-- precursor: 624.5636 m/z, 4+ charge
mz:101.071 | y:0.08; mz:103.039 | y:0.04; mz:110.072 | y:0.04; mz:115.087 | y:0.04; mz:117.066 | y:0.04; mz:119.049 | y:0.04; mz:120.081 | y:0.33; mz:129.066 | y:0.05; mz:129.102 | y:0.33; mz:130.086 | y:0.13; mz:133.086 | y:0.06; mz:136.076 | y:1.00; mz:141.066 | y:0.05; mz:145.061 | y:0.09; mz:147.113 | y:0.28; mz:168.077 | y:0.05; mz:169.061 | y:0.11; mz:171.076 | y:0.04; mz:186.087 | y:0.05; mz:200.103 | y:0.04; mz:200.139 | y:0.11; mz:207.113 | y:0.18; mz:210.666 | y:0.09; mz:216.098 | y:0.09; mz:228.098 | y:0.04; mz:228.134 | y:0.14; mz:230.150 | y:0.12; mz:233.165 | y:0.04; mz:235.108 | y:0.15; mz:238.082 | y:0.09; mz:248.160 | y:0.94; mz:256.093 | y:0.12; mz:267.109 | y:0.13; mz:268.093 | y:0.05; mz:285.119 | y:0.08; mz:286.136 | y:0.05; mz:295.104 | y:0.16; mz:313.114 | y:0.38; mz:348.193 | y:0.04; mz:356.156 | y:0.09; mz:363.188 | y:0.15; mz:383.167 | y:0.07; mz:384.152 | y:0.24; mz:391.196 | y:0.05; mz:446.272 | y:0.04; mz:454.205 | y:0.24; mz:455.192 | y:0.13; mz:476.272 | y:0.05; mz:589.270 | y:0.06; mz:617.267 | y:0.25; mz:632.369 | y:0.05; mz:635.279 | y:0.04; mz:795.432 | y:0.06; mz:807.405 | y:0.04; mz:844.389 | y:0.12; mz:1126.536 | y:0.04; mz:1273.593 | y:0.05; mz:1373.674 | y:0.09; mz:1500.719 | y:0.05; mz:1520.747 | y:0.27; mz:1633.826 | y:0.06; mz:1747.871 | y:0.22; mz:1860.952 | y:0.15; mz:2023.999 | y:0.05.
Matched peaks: {"y1": 147.113, "y2": 248.160, "y3": 363.188, "y4": 476.272, "y11": 1373.674, "y12": 1520.747, "y13": 1633.826, "y14": 1747.871, "y15": 1860.952, "y16": 2023.999, "b2": 186.087, "b7": 635.279, "y1-H2O": 129.102, "y1-NH3": 130.086, "y2-H2O": 230.150, "b2-H2O": 168.077, "b2-NH3": 169.061, "b3-NH3": 256.093, "b4-NH3": 313.114, "b5-H2O": 383.167, "b5-NH3": 384.152, "b6-H2O": 454.205, "b6-NH3": 455.192, "b7-H2O": 617.267, "b9-H2O": 844.389, "a1": 101.071, "int GS-CO": 117.066, "int GA": 129.066, "int GS": 145.061, "int GAA": 200.103, "int LN-CO": 200.139, "int AY-CO": 207.113, "int SGA": 216.098, "int LN": 228.134, "int AY": 235.108, "int AYL": 348.193, "int YLN": 391.196, "Imm-H": 110.072, "Imm-F": 120.081, "Imm-Y": 136.076}
Candidate sequences:
#1 QGSGAAYLNIFHRDINDFLDTK (almost certain)
Mods: none | Molecular formula: C111H167N31O35 | Error: +0.5 ppm | Bonds covered: 11 of 21 | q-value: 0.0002 | Neutral mass: 2494.225 Da | Residues whose order the peaks leave open: Q1-G2, S3-A6, H12-F18

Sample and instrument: Organism(s): Bacillus subtilis subsp. subtilis str. 168. Sample details: strain: 168. Enzyme used for proteolysis: trypsin. Recorded on Q Exactive.